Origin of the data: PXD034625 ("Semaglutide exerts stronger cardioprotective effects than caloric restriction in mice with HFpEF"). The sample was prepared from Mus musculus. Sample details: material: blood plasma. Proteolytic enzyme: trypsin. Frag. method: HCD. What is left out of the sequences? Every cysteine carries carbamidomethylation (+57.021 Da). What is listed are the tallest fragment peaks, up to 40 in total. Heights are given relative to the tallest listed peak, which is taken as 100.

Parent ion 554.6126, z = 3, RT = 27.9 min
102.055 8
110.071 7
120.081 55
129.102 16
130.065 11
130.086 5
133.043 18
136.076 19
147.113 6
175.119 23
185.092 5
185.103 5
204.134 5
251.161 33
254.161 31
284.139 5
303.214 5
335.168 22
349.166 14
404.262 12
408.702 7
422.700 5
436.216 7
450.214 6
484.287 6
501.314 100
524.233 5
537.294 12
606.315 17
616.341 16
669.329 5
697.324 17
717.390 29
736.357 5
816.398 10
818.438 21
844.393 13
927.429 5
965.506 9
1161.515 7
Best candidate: PRPWCFTTDPTKR
Match confidence: near certain, 99%
Modified residues: only the fixed ones; Elemental formula: C74H112N22O20S; Calculated monoisotopic mass: 1660.8144 Da; Mass error: +0.9 ppm; Share of listed intensity explained: 74%; Bonds covered: 10 of 12; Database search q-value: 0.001; Protein match: Plasminogen (Plg, P20918); Species: Mus musculus
Annotated peaks: {"501.314": "y4", "120.081": "imm F", "251.161": "y4^2+", "254.161": "b2", "717.390": "y6", "175.119": "y1", "818.438": "y7", "133.043": "imm C(cam)", "697.324": "b5", "616.341": "y5", "349.166": "b5^2+", "844.393": "b6", "404.262": "y3", "537.294": "b4", "816.398": "a6", "965.506": "y8", "1161.515": "b9", "484.287": "y4-NH3", "422.700": "b6^2+", "284.139": "int. PW", "669.329": "a5", "927.429": "b7-H2O", "303.214": "y2"}